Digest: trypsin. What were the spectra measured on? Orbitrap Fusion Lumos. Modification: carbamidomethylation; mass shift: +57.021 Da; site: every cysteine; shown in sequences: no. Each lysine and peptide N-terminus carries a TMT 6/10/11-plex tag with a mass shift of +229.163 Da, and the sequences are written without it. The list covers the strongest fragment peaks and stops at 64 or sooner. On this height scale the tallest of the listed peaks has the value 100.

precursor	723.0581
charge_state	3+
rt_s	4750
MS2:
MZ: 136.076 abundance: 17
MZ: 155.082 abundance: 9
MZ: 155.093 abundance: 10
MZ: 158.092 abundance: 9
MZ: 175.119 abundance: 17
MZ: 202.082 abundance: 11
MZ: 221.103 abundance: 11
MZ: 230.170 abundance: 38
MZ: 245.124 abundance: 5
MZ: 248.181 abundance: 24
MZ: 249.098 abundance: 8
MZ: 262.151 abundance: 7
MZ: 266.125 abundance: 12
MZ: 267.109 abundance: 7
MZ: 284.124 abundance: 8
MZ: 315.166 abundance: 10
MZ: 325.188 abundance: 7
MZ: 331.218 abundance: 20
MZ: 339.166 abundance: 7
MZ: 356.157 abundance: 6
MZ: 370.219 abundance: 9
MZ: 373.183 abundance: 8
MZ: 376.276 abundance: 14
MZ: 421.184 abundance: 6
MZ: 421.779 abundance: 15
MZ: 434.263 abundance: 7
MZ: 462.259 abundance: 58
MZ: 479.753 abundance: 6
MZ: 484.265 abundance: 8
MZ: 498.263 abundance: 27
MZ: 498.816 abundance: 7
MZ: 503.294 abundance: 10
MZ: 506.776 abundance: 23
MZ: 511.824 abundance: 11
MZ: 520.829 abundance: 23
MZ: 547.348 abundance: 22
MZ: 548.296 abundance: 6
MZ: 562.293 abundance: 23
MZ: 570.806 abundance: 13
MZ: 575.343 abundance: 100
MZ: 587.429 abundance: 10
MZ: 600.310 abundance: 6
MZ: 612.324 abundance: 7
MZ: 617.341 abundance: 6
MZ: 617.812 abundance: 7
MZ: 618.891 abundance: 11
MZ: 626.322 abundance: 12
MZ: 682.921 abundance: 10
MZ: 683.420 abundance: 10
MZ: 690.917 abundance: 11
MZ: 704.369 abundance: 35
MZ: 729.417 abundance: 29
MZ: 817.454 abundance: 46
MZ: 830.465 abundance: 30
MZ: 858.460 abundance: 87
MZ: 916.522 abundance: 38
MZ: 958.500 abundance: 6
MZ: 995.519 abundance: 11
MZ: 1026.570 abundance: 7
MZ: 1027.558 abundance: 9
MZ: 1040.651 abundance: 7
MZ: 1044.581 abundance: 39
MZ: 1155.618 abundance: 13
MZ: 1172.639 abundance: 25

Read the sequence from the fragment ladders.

Precursor (3+) at m/z 723.0581: neutral mass 2166.152 Da.

y ions in order from the C-terminus, measured from water plus a proton (19.018):
y1 175.119: +156.101 = R
y2 262.151: +87.032 = S
y4 503.294: +241.143 = a gap that fits L/I + Q (order open)
y5 617.341: +114.047 = N
y6 704.369: +87.028 = S
y7 817.454: +113.085 = L/I
y8 916.522: +99.068 = V
y9 1044.581: +128.059 = Q
y10 1172.639: +128.058 = Q
Taking the last y ion from MH+ leaves 994.52 = an unassigned stretch

For the b series, read from the N-terminus and start from a proton (1.007):
b1 331.218: +330.211 = T with the terminal +229.16
b2 462.259: +131.041 = M
b3 575.343: +113.084 = L/I
b5 729.417: +154.074 = a gap that fits G + P (order open)
b6 858.460: +129.043 = E
b7 995.519: +137.059 = H

Putting the steps together: TML[154.074]EHQQVLSN[241.143]SR. This is not a full sequence. Each L may be isoleucine.

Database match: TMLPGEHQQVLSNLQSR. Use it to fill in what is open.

154.074 Da is PG, whose residues add up to 154.074.
241.143 Da is LQ, whose residues add up to 241.143.
The whole peptide comes to 2166.142 Da, against 2166.152 measured.

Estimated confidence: 99%
Labelled peaks:
* 155.08 = int(PG)
* 158.09 = y1-NH3
* 175.12 = y1
* 202.08 = int(SN)
* 230.17 = cleaved tag
* 245.12 = y2-NH3
* 249.10 = int(EH-H2O)
* 262.15 = y2
* 266.13 = int(HQ)
* 267.11 = int(EH)
* 284.12 = int(PGE)
* 315.17 = int(LSN)
* 331.22 = b1
* 373.18 = y3-NH3
* 421.18 = int(PGEH)
* 434.26 = a2
* 462.26 = b2
* 498.26 = b7++
* 503.29 = y4
* 547.35 = a3
* 562.29 = b8++
* 575.34 = b3
* 600.31 = y5-NH3
* 617.34 = y5
* 617.81 = b9-NH3++
* 626.32 = b9++
* 704.37 = y6
* 729.42 = b5
* 817.45 = y7
* 830.47 = a6
* 858.46 = b6
* 916.52 = y8
* 995.52 = b7
* 1026.57 = y9-H2O
* 1027.56 = y9-NH3
* 1044.58 = y9
* 1155.62 = y10-NH3
* 1172.64 = y10